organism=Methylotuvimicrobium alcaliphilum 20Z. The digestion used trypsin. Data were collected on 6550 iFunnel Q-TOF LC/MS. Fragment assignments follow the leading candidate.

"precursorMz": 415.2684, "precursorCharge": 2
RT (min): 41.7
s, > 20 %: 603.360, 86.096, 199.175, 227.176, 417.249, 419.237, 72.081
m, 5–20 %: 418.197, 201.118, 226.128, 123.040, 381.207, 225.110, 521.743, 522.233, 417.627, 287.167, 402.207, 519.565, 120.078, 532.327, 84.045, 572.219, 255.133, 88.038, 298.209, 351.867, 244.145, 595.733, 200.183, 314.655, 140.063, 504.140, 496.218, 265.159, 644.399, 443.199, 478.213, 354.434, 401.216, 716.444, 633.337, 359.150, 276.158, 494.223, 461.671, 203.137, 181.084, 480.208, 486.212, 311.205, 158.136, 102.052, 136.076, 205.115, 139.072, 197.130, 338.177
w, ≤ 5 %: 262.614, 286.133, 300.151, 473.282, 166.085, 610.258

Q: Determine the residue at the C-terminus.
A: R (arginine).

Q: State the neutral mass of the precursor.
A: 828.522 Da [(m/z − 1.00728) × 2].

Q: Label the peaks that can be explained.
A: 419.237 is y3; 532.327 is y4; 603.360 is y5; 716.444 is y6; 227.176 is b2; 298.209 is b3; 402.207 is y3-NH3; 86.096 is immonium L/I; 120.078 is immonium F

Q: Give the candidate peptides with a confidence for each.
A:
- LIALPFR | very likely

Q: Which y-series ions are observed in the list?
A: y3, y4, y5 and y6.